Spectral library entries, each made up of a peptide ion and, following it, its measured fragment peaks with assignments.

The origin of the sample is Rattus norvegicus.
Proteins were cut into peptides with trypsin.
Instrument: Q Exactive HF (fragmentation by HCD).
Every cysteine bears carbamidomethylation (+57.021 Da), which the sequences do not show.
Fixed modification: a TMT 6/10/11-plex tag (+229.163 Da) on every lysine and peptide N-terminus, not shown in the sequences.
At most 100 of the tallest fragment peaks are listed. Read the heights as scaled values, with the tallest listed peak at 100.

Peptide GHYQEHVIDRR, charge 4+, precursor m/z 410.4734
845.413   2
702.335   17
637.307   6
608.820   3 <y9(2+) isotope>
608.317   2 <y9(2+)>
603.302   2
587.313   3 <b3>
565.274   44
559.317   2 <a3>
548.244   2
547.262   6
542.302   2 <y4-NH3>
538.266   2
530.315   53
529.314   2
526.783   5 <y8(2+)>
518.271   5 <y8-NH3(2+)>
504.288   3
502.318   9
501.322   2
477.242   4
474.269   4
463.292   2
462.756   4 <y7(2+)>
461.241   2
455.735   4
454.250   2 <y7-H2O(2+) isotope>
453.748   2 <y7-H2O(2+)>
447.211   3
436.232   29
424.252   20 <b2>
419.282   13
419.207   4
406.466   2
405.543   22
405.213   7
404.882   2
404.234   2
402.256   22
401.246   4
399.537   5
398.712   6
398.233   6 <y6(2+)>
396.257   6 <a2>
389.218   2
379.255   18
378.221   4
377.717   2
376.276   4
376.205   2
374.261   3
367.230   4
358.190   3 <b4(2+)>
351.670   17
334.190   9
333.659   2
331.218   11 <y2>
325.678   5
323.119   2
322.187   6
320.193   6
314.192   3 <y2-NH3>
311.680   9
305.161   2
302.675   4
301.205   3
299.701   2
288.201   2
287.192   5 <b1>
280.163   3
267.110   5
251.152   2
249.099   6
248.181   9
247.198   3
244.094   2
241.629   2
230.171   13 <cleaved tag>
226.013   2
221.104   4
217.940   10
217.915   2
212.629   5 <b2(2+)>
198.632   20
181.098   3
175.155   2
175.119   32 <y1>
166.114   6 <y2(2+)>
158.093   6 <y1-NH3>
157.108   2 <y1-H2O>
156.077   2
136.076   31 <immonium Y>
120.081   4
116.071   3
115.087   2
112.087   7 <immonium R-NH3>
110.072   100 <immonium H>
110.063   3
102.055   5 <immonium E>
101.071   10 <immonium Q>
How sure: 0.99

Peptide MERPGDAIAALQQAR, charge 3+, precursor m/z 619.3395
1210.647   18 <y12>
1083.558   30
1082.574   25
1081.553   30 <b8-H2O>
1080.563   35
969.458   24 <b7-NH3>
941.548   56 <y9>
870.513   16 <y8>
861.427   19
850.435   49
849.945   27
849.431   24
818.316   17
811.460   23
791.882   12
791.418   19
778.458   15
757.423   39 <y7>
742.404   32 <b12(2+) isotope>
741.896   24 <b12(2+)>
698.438   27
693.743   20
686.387   37 <y6>
678.361   12
677.869   35 <b11(2+)>
671.387   13
629.321   20 <b3-NH3>
621.324   37 <b10(2+)>
615.352   20 <y5>
614.663   14
611.337   13
610.346   68
606.817   13
606.334   15
599.367   45
589.322   12
586.329   17
585.810   20 <b9(2+)>
570.803   22
558.309   12
556.808   24
521.273   17
518.285   20
490.253   13 <b2>
489.361   25
488.336   12
475.338   15
471.311   31
460.226   25
458.232   68 <b6(2+)>
422.236   16
409.725   21
409.517   14
400.276   21
376.276   86
345.196   18
343.255   27
342.199   16
336.205   11
324.185   13
310.150   11
309.684   14
304.324   17
304.287   23
293.114   13
292.133   14
270.108   13 <PGD internal>
266.309   10
266.276   10
248.181   100
230.171   99 <cleaved tag>
230.113   31
176.159   12
175.119   99 <y1>
159.092   14
136.075   29
120.081   30
112.804   11
112.087   19 <immonium R-NH3>
110.072   87
101.072   52 <immonium Q>
How sure: 0.99

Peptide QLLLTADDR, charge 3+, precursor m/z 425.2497
785.422   2 <y7-H2O>
780.517   1 <b5-H2O>
751.416   2
735.360   2
703.324   6
697.483   8 <b4>
690.343   20 <y6>
676.339   1
672.332   11 <y6-H2O>
627.851   3
627.376   2
626.884   5
616.352   11
598.340   6
589.321   4
588.354   3
587.242   6
584.505   2
584.398   55 <b3>
583.401   2
577.364   2
577.258   43 <y5>
574.344   4
573.349   2
572.362   5
563.271   1
560.813   2
560.233   2 <y5-NH3>
559.804   2
556.409   5 <a3>
556.325   2
533.235   2
505.317   1
490.746   1
489.361   3
485.331   1
476.210   22 <y4>
474.244   1
471.314   100 <b2>
470.318   5
460.282   3
459.183   2 <y4-NH3>
455.229   3
443.319   10 <a2>
432.266   4
405.173   17 <y3>
388.147   4 <y3-NH3>
386.261   1
376.276   11
358.229   65 <b1>
357.227   2
345.196   2
343.253   5
336.670   2 <y6-H2O(2+)>
331.221   1
330.236   8 <a1>
329.239   3
315.259   2
304.295   2
290.183   2
290.146   57 <y2>
273.120   6 <y2-NH3>
248.181   4
247.199   2
235.145   2
231.062   2 <DD internal>
230.171   20 <cleaved tag>
226.143   5
225.197   3
222.164   3
217.846   2
217.815   6
215.140   2 <LT internal>
213.087   2
199.180   1
197.129   3 <LT-H2O internal>
187.145   3 <LT-CO internal>
175.119   37 <y1>
173.150   2
173.093   4 <TA internal>
171.150   4
169.133   1
166.054   8
165.621   3
158.092   6 <y1-NH3>
158.057   2
156.077   2
155.081   1 <TA-H2O internal>
152.107   1
145.097   8 <TA-CO internal>
141.066   2
136.076   24
120.081   8
116.071   3
115.087   2
112.087   3 <immonium R-NH3>
110.072   12
104.054   2
102.055   4
101.072   3 <immonium Q>
How sure: 0.99

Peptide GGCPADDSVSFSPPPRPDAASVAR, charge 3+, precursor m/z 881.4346
1607.842   12
1606.848   10
1420.779   7
1409.625   31 <b12>
1391.606   9 <b12-H2O>
1322.599   10 <b11>
1307.705   12
1304.630   8
1303.664   9 <y13-NH3>
1246.120   11
1243.091   42
1242.586   9
1234.594   30 <b23(2+)>
1221.094   7
1220.608   9
1216.644   31 <y12-NH3>
1208.600   6
1207.062   13
1199.083   7 <b22(2+)>
1178.553   8 <y23(2+)>
1175.511   9 <b10>
1173.664   7
1158.491   8
1157.533   12
1150.046   10 <y22(2+)>
1137.604   16
1136.612   7 <y11>
1123.224   7
1120.604   11
1119.616   20
1088.493   13 <b9>
1070.028   36 <y21(2+)>
1066.563   9
1034.986   71 <b18(2+)>
1022.543   8 <y10-NH3>
989.425   14 <b8>
986.477   13
985.997   9 <y19(2+)>
971.410   7 <b8-H2O>
942.509   26 <y9>
938.495   11
928.467   64 <y18(2+)>
902.387   69 <b7>
877.950   7
876.412   22
875.436   32 <precursor-H2O(3+)>
873.992   25
873.478   14
872.439   29
871.765   29
871.130   7
870.955   83 <y17(2+)>
867.103   11
866.122   7
864.469   6
862.437   6 <y17-NH3(2+)>
861.453   8
860.992   9
854.525   16
851.421   9
850.445   9
827.469   9
823.476   25
787.362   56 <b6>
786.410   17 <y8>
777.906   9 <y15(2+)>
769.447   25
734.893   6
699.426   11
672.337   15 <b5>
661.362   11 <y13(2+) isotope>
660.862   10 <y13(2+)>
628.391   19
617.339   66 <y12(2+)>
608.827   43 <y12-NH3(2+)>
603.368   8
579.266   9
574.426   8
574.332   100 <y6>
564.357   8
560.303   15 <y11-NH3(2+)>
544.328   10
535.745   10
504.245   56 <b3>
495.215   15
486.209   7
476.249   18 <a3>
458.283   9
376.276   14
345.195   8
304.313   10
287.192   10 <b1>
248.182   12
230.171   43 <cleaved tag>
229.130   9 <y2-NH3>
204.088   7
175.119   71 <y1>
120.081   24 <immonium F>
112.088   7 <immonium R-NH3>
107.967   11
How sure: 0.99

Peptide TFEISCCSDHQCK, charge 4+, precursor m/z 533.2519
1087.508   14
1069.504   6
1043.497   3
1023.541   3
1022.556   4
986.470   23
958.467   6
923.480   17
846.480   3
839.401   64
838.405   3
811.401   7
808.452   17
789.462   5
761.452   7
751.429   6
721.859   8
720.412   5 <b4>
713.354   3
710.356   34
705.791   7 <y9(2+)>
682.366   3
674.446   5
662.273   4 <y8(2+)>
638.347   28
621.794   4
614.382   30
612.791   3
607.327   21 <b3>
582.255   4 <y7(2+)>
581.314   18
579.334   3 <a3>
575.477   3
575.372   100
544.261   4
536.307   3 <y2>
534.965   3
528.613   3
527.949   20
513.336   56
512.274   4
511.779   13
506.319   3
505.298   11
504.336   53
502.760   3
501.293   11
497.781   10
488.773   9
478.289   6 <b2>
469.298   9
466.299   7
462.244   69
453.241   3
445.750   5
441.301   5
439.240   9
436.749   3
434.228   5
433.298   59
420.203   4
418.252   7
404.729   18
381.226   9
376.275   72 <y1>
376.220   10
367.231   10
362.222   7
355.682   4
331.218   4 <b1>
319.678   27
307.695   29
304.284   3
298.690   3
286.140   5
257.171   54
249.125   3
248.181   3
244.131   4
239.114   4
230.171   32 <cleaved tag>
221.128   3
217.726   5
217.706   7
217.686   4
217.041   3
217.013   16
216.979   5
187.108   15
175.119   3
169.097   3
143.081   6
141.102   3
136.076   5
133.043   4 <immonium C(cam)>
120.081   60 <immonium F>
115.087   8
110.072   36 <immonium H>
110.064   3
102.055   22 <immonium E>
How sure: 0.99